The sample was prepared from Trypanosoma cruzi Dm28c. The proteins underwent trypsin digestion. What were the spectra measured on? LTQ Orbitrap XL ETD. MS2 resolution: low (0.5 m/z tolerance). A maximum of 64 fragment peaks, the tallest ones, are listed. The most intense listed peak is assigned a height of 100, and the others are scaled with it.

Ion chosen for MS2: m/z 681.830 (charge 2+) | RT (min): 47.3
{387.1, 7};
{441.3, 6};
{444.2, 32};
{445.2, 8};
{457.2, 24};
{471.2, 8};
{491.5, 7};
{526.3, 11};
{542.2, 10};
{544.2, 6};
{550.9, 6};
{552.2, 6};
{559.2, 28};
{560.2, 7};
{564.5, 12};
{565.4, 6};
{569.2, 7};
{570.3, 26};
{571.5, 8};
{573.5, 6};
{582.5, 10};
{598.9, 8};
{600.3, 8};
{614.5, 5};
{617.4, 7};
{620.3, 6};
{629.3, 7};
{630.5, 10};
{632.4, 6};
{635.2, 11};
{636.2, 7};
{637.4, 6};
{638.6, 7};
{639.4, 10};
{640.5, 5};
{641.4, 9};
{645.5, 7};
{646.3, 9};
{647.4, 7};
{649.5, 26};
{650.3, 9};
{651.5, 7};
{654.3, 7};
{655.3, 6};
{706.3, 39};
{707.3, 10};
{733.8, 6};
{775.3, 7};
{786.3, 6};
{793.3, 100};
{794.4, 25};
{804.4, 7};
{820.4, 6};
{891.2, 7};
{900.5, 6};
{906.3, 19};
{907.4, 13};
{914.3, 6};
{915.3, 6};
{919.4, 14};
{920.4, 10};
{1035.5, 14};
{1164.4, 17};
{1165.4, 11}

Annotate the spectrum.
{"387.1": "y(3)", "444.2": "y(4)", "445.2": "y(4) isotope", "457.2": "b(4)", "542.2": "y(5)-NH3 or a(5)", "552.2": "b(5)-H2O", "559.2": "y(5)", "560.2": "y(5) isotope", "570.3": "b(5)", "629.3": "a(6)", "632.4": "y(11)++", "639.4": "b(6)-H2O", "640.5": "b(6)-H2O isotope", "706.3": "y(6)", "707.3": "y(6) isotope", "775.3": "y(7)-H2O", "786.3": "b(7)-H2O", "793.3": "y(7)", "794.4": "y(7) isotope", "804.4": "b(7)", "906.3": "y(8)", "907.4": "y(8) isotope", "919.4": "b(8)", "920.4": "b(8) isotope", "1035.5": "y(9)", "1164.4": "y(10)", "1165.4": "y(10) isotope"}

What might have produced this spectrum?
VVEEISFDGPDR (almost certain, 99%)

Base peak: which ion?
You are looking at y(7) at m/z 793.3, which corresponds to the last 7 residues (SFDGPDR), charge 1+.

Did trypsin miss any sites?
Count: 0.

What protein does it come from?
Heat shock protein HslVU (TCDM_06442, V5BL31), residues 433 to 444.